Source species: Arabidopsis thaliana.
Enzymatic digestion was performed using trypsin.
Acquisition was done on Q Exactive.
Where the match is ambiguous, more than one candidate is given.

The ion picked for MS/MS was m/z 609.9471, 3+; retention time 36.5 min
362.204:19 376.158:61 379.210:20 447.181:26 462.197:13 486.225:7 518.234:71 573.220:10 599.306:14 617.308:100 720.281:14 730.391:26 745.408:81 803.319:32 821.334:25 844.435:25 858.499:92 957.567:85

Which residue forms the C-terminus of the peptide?
Y, tyrosine.

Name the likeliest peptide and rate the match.
FGQEEETYNIVAAHGY (very strong)

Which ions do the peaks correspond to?
376.158 -> y3; 379.210 -> int(VAAH); 462.197 -> b4; 518.234 -> y5; 573.220 -> b5-H2O; 617.308 -> y6; 720.281 -> b6; 730.391 -> y7; 803.319 -> b7-H2O; 821.334 -> b7; 844.435 -> y8

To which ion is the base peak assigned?
The peak at m/z 617.308 is the ion y6, which here means the last 6 residues (VAAHGY), charge 1+.

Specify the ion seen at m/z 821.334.
m/z: 821.334 | Ion: b7 | Description: the first 7 residues (FGQEEET), charge 1+

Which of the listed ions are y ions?
y3, y5, y6, y7 and y8.

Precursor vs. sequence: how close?
The computed m/z is 609.9443; the error is therefore +4.6 ppm.